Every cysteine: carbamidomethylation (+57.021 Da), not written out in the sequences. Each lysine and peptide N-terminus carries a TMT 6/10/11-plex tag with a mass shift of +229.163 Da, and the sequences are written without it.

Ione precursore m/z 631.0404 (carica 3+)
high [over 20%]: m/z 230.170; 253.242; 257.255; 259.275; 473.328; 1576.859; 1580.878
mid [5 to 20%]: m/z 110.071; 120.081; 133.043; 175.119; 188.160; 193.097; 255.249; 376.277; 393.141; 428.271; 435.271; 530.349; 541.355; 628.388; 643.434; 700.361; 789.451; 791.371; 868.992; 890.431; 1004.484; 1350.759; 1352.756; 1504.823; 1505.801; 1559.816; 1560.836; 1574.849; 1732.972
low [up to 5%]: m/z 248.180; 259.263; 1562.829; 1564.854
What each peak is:
175.119,y1
435.271,y3
1350.759,y9
428.271,b2
541.355,b3
628.388,b4
120.081,imm(F)
230.170,cleaved tag
Suggested sequence: PTISVNKEELFR
Confidence in the match: 0.90
PTMs: only the fixed ones; Monoisotopic mass: 1890.0980 Da; Backbone bonds with an ion: 5 of 11; Source protein: Phenylalanyl-tRNA synthetase beta chain (MGAL_10B005185, A0A8B6HDM8); Taxon: Mytilus galloprovincialis; Residues whose order the peaks leave open: P1-T2, V5-E9, L10-F11

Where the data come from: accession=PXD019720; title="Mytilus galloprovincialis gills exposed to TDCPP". The sample analysed here came from Mytilus galloprovincialis. Enzyme used for proteolysis: trypsin. Acquisition instrument: LTQ Orbitrap Elite.